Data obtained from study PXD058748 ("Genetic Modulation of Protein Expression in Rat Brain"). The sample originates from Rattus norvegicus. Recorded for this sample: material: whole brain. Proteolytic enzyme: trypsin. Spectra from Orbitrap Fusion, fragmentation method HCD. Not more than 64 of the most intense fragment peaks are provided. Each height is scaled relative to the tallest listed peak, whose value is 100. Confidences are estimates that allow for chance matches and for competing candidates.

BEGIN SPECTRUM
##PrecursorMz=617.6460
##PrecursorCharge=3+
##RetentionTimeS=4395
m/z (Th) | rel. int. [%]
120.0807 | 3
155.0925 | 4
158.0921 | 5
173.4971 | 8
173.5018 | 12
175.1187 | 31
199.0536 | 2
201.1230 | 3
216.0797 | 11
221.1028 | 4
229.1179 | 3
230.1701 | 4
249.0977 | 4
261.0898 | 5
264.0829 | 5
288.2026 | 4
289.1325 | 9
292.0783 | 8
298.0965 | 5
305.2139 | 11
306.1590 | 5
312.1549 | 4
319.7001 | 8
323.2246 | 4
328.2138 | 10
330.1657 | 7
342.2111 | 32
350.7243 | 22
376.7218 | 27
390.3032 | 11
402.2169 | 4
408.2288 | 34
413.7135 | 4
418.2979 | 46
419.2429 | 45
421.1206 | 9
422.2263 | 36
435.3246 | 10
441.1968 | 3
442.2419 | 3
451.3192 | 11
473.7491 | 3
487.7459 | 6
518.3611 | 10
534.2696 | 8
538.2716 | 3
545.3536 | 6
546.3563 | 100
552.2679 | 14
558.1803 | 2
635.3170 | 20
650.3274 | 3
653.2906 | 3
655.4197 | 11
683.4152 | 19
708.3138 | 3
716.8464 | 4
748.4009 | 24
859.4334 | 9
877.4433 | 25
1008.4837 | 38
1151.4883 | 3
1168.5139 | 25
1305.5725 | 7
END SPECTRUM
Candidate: (+304.21)-LQHC(+57.02)MELTDLMR
How sure: 0.99
Modifications: a TMTpro tag on the N-terminus and carbamidomethylation on C4 | Molecular formula: C71[13C]7H132N20[15N]2O23S3 | Monoisotopic mass: 1849.9173 Da | Precursor error: -0.6 ppm | Share of listed intensity explained: 76% | Protein match: DUF155 domain-containing protein (Rmnd1, Q1W176) | Organism: Rattus norvegicus | Observed mass: 1849.916 Da | Residues whose order the peaks leave open: none
Interpreted peaks: [(158.0921, "y1-NH3"), (175.1187, "y1"), (201.1230, "int DL-CO"), (229.1179, "int DL"), (261.0898, "int ME"), (264.0829, "int C(+57.02)M-CO"), (289.1325, "y2-NH3"), (292.0783, "int C(+57.02)M"), (298.0965, "int HC(+57.02)"), (305.2139, "tag ion"), (306.1590, "y2"), (312.1549, "int LTD-H2O"), (330.1657, "int LTD"), (342.2111, "b3 2+"), (390.3032, "a1"), (402.2169, "y3-NH3"), (413.7135, "b4-NH3 2+"), (418.2979, "b1"), (419.2429, "y3"), (421.1206, "int C(+57.02)ME"), (422.2263, "b4 2+"), (487.7459, "b5 2+"), (518.3611, "a2"), (534.2696, "y4"), (546.3563, "b2"), (552.2679, "b6 2+"), (558.1803, "int HC(+57.02)ME"), (635.3170, "y5"), (650.3274, "b8-H2O 2+"), (653.2906, "y10 2+"), (655.4197, "a3"), (683.4152, "b3"), (708.3138, "y11-H2O 2+"), (716.8464, "b9 2+"), (748.4009, "y6"), (859.4334, "y7-H2O"), (877.4433, "y7"), (1008.4837, "y8"), (1151.4883, "y9-NH3"), (1168.5139, "y9"), (1305.5725, "y10")]